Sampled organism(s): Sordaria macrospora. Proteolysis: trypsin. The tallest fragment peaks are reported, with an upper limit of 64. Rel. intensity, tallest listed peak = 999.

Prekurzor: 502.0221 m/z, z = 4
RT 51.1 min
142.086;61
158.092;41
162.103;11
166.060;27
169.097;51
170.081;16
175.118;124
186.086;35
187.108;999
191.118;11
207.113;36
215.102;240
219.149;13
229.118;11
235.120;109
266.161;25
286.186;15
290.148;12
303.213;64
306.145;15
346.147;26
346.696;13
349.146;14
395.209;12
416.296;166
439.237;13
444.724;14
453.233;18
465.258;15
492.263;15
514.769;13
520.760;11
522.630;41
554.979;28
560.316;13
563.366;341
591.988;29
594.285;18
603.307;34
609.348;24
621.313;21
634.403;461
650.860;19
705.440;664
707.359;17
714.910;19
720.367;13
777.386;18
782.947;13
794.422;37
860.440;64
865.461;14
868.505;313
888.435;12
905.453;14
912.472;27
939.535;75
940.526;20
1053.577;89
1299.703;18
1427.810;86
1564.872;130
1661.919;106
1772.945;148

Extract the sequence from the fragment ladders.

The neutral mass of the precursor (m/z 502.0221, 4+) is 2004.059 Da.

Series: y; read from: C-terminus; start: water plus a proton (19.018):
y1 175.118: +156.100 = R
y2 303.213: +128.095 = K
y3 416.296: +113.083 = L/I
y4 563.366: +147.070 = F
y5 634.403: +71.037 = A
y6 705.440: +71.037 = A
y7 868.505: +163.065 = Y
y8 939.535: +71.030 = A
y9 1053.577: +114.042 = N
y11 1299.703: +246.126 = a gap, perhaps F + V
y12 1427.810: +128.107 = K
y13 1564.872: +137.062 = H
y14 1661.919: +97.047 = P
From the last y ion to the intact peptide (MH+): 343.15 = an open gap

The steps fix (343.15 Da)PHK(246.126 Da)NAYAAFLKR, where a mass stands for residues that they leave open. Mass does not tell L from I, so L stands for either.

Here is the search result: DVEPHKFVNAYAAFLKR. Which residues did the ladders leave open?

343.15 = DVE (calculated 343.138)
246.126 = FV (calculated 246.137)
Whole peptide: calculated 2004.058 Da, measured 2004.059.

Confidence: high
Fragment assignments: 158.09 y1-NH3, 175.12 y1, 186.09 NA internal, 187.11 a2, 215.10 b2, 229.12 VE internal, 235.12 PH internal, 266.16 HK internal, 286.19 y2-NH3, 290.15 AAF internal, 303.21 y2, 306.15 AYA internal, 416.30 y3, 563.37 y4, 609.35 PHKFV internal, 634.40 y5, 705.44 y6, 782.95 y13^2+, 868.51 y7, 939.54 y8, 1053.58 y9, 1299.70 y11, 1427.81 y12, 1564.87 y13, 1661.92 y14, 1772.95 y15-H2O